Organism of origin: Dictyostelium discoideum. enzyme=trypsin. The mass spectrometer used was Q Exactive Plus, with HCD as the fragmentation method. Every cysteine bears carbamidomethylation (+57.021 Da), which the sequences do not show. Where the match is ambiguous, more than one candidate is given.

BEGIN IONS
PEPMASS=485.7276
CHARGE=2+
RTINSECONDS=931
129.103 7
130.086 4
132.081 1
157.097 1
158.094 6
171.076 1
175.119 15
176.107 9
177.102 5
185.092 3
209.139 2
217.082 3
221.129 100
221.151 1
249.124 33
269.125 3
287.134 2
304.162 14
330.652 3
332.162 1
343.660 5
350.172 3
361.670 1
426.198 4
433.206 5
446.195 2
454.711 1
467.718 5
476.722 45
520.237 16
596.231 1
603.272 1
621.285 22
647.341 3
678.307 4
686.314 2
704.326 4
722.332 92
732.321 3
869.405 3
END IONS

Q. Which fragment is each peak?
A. y1 +R (175.119); y2 +E (304.162); y3 +E (433.206); y4 +S (520.237); y5 +T (621.285); y6 +T (722.332); y6++ (361.670); y7 +F (869.405); b2 +TF (249.124); b3 +T (350.172); y1-NH3 (158.094); y2-NH3 (287.134); y5-H2O (603.272); y6-H2O (704.326); y7-H2O++ (426.198); b3-H2O (332.162); a2 (221.129); precursor-H2O++ (476.722); internal SE (217.082)

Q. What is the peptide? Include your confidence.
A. TFTTSEER [near certain, 99%]